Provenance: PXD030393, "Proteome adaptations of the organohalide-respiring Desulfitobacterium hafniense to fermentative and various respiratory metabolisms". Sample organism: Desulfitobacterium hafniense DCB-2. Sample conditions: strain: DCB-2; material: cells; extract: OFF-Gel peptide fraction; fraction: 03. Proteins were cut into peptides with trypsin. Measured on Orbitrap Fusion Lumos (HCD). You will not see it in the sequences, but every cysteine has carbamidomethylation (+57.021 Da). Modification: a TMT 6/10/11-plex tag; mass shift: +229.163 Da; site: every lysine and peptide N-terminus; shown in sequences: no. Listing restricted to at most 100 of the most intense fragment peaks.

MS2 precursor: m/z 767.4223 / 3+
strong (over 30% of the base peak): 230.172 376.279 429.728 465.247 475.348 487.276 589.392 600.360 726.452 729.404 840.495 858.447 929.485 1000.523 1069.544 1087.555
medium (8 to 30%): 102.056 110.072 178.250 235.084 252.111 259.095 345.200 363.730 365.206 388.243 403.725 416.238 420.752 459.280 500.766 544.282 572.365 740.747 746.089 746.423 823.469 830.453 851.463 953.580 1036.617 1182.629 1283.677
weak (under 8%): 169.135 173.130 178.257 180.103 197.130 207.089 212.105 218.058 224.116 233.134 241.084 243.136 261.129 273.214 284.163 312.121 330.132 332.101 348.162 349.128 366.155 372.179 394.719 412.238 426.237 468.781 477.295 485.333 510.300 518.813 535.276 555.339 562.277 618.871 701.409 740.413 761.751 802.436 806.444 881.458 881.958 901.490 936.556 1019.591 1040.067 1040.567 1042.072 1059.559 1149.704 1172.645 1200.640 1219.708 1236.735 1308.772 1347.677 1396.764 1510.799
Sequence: DAAIEEAASLM(ox)INHNVK
Confidence: firm, 99%
Mods: oxidation on M11; Chemical formula: C93[13C]8H168N24[15N]2O32S; Calculated monoisotopic mass: 2299.2248 Da; Intensity explained: 80%; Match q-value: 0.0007; Taxon: Desulfitobacterium hafniense; Order taken from the database: none
Ions assigned: 102.06 (imm. E), 110.07 (imm. H), 224.12 (internal-NH-CO), 230.17 (whole tag), 233.13 (internal-LM(ox)-CO), 241.08 (internal-EE-H2O), 243.14 (internal-IE), 252.11 (internal-NH), 259.10 (internal-EE), 261.13 (internal-LM(ox)), 312.12 (internal-EEA-H2O), 330.13 (internal-EEA), 345.20 (b1), 348.16 (internal-SLM(ox)), 363.73 (y4²⁺), 366.16 (internal-NHN), 372.18 (internal-IEE), 376.28 (y1), 388.24 (a2), 412.24 (y5-NH3²⁺), 416.24 (b2), 420.75 (y5²⁺), 459.28 (a3), 468.78 (y6-NH3²⁺), 475.35 (y2), 477.30 (y6²⁺), 487.28 (b3), 572.37 (y3-NH3), 589.39 (y3), 600.36 (b4), 701.41 (a5), 726.45 (y4), 729.40 (b5), 746.09 (parent-CH4SO³⁺), 746.42 (parent-CH4SO³⁺ M+1), 761.75 (parent-NH3³⁺), 823.47 (y5-NH3), 830.45 (a6), 840.50 (y5), 858.45 (b6), 901.49 (a7), 929.49 (b7), 936.56 (y6-NH3), 953.58 (y6), 1000.52 (b8), 1036.62 (y7-CH4SO), 1059.56 (a9), 1069.54 (b9-H2O), 1087.56 (b9), 1149.70 (y8-CH4SO), 1172.65 (a10), 1182.63 (b10-H2O), 1200.64 (b10), 1236.74 (y9-CH4SO), 1283.68 (b11-CH4SO), 1347.68 (b11), 1396.76 (b12-CH4SO), 1510.80 (b13-CH4SO)